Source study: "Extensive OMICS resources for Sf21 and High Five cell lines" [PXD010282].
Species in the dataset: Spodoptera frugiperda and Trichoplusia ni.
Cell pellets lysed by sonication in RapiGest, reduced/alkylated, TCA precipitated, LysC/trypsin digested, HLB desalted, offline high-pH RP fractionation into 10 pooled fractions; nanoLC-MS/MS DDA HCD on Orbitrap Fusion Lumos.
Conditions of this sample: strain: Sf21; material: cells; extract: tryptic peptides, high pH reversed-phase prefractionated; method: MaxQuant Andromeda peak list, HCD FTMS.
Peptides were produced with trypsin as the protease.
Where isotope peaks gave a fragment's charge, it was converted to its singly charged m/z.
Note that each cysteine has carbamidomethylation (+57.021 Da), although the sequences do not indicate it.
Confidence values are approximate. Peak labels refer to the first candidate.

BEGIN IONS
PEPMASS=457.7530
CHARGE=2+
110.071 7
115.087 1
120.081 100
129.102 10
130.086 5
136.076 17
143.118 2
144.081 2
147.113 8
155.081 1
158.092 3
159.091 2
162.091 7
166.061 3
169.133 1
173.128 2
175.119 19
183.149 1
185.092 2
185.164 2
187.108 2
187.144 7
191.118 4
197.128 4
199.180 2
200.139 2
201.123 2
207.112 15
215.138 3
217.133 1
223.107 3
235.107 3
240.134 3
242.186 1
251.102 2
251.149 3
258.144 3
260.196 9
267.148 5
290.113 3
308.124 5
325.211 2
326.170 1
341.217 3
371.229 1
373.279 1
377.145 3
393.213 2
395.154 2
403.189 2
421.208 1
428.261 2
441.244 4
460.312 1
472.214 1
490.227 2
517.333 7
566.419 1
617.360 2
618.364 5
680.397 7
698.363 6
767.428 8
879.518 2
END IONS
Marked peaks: 147.113 [y1 +K], 260.196 [y2 +L], 373.279 [y3 +I], 460.312 [y4 +S], 517.333 [y5 +G], 680.397 [y6 +Y], 767.428 [y7 +S], 235.107 [b2 +FS], 129.102 [y1-18], 130.086 [y1-17], 242.186 [y2-18], 207.112 [a2], 173.128 [internal SI-28], 201.123 [internal SI], 223.107 [internal SY-28], 240.134 [internal GSI-18], 251.102 [internal SY], 258.144 [internal GSI], 290.113 [internal SYG-18], 308.124 [internal SYG], 371.229 [internal GSIL], 395.154 [internal SYGS], 421.208 [internal YGSI], 120.081 [imm(F)], 136.076 [imm(Y)]
Proposed peptide: FSYGSILK (0.65); FSGYSLLK (0.35)